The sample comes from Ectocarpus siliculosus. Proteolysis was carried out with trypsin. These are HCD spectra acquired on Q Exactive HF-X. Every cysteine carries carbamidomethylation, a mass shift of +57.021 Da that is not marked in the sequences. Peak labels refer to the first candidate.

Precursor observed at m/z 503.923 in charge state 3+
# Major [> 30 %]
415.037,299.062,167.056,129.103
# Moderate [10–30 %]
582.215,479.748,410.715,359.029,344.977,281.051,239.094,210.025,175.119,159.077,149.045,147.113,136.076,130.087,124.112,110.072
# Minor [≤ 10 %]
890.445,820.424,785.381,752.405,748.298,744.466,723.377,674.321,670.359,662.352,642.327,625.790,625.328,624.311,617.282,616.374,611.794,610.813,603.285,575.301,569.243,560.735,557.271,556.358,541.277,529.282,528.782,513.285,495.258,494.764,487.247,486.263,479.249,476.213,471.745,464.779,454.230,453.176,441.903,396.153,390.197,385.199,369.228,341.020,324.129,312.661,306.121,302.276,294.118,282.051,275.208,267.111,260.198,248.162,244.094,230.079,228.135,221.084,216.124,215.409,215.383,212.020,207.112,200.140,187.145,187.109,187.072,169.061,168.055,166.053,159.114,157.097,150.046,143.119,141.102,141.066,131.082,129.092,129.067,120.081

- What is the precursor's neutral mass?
  1508.747 Da, where the mass equals 3 times (m/z − 1.00728).

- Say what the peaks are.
  - y1 +K, 147.113
- y2 +L, 260.198
- y3++ +I, 187.145
- y5 +EN, 616.374
- y6 +K, 744.466
- y8++ +PS, 464.779
- y11++ +HEE, 662.352
- y11+++, 441.903
- b2 +GE, 187.072
- b3 +H, 324.129
- b4 +E, 453.176
- b5 +E, 582.215
- b10++, 569.243
- b11++ +I, 625.790
- y1-H2O, 129.103
- y1-NH3, 130.087
- b2-H2O, 169.061
- b3-H2O, 306.121
- b7-H2O, 748.298
- b10-NH3++, 560.735
- b11-NH3++, 617.282
- a2, 159.077
- imm(H), 110.072

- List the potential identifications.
  GEHEEPSKENILK, near certain, 99%